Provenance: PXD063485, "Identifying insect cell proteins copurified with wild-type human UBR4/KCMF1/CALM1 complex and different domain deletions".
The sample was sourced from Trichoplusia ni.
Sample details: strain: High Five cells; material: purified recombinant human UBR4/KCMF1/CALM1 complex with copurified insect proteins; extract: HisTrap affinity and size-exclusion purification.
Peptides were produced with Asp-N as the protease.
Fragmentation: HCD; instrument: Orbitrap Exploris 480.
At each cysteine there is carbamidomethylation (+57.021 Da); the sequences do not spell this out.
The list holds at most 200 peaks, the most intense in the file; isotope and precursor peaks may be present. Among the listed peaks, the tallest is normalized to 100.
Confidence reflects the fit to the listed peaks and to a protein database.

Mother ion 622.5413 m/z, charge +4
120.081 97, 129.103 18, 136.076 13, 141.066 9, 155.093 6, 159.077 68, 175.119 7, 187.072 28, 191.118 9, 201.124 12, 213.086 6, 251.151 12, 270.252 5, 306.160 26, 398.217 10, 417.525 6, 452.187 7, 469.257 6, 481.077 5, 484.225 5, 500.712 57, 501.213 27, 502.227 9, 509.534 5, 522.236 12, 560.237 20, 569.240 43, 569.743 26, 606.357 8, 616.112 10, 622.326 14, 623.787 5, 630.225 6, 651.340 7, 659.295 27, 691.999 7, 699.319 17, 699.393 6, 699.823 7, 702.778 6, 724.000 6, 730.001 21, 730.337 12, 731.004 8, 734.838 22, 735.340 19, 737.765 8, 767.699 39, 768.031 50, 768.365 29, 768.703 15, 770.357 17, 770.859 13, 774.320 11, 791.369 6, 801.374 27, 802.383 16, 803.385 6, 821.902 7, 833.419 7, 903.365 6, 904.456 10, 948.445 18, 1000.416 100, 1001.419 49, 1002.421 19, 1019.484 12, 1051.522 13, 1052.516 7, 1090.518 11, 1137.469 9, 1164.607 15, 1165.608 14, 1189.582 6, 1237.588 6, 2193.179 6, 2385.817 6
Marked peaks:
175.119  y1
306.160  y2
522.236  y4
659.295  y5
774.320  y6
903.365  y7
452.187  y7(2+)
1000.416  y8
500.712  y8(2+)
1137.469  y9
569.240  y9(2+)
417.525  y10(3+)
699.319  y11(2+)
734.838  y12(2+)
770.357  y13(2+)
730.001  y18(3+)
767.699  y19(3+)
791.369  y20(3+)
187.072  b2
801.374  b7
948.445  b8
1019.484  b9
1090.518  b10
1237.588  b11
560.237  y9-18(2+)
159.077  a2
251.151  internal-LH
398.217  internal-FLH
469.257  internal-AFLH
502.227  internal-N[+0.9840]RTE
120.081  immonium F
501.213  y8(2+) 13C
569.743  y9(2+) 13C
699.823  y11(2+) 13C
730.337  y18(3+) 13C
735.340  y12(2+) 13C
768.031  y19(3+) 13C
768.365  y19(3+) 13C2
768.703  y19(3+) 13C3
770.859  y13(2+) 13C
802.383  b7 13C
803.385  b7 13C2
1001.419  y8 13C
1002.421  y8 13C2
Match: DALN[+0.9840]RTEFAAFLHPEDHSEMR
Posterior probability: 95%
Mods: deamidation on N4 | Calculated mass: 2486.1285 Da | Precursor error: +3.1 ppm | Share of listed intensity explained: 79% | Organism: Trichoplusia ni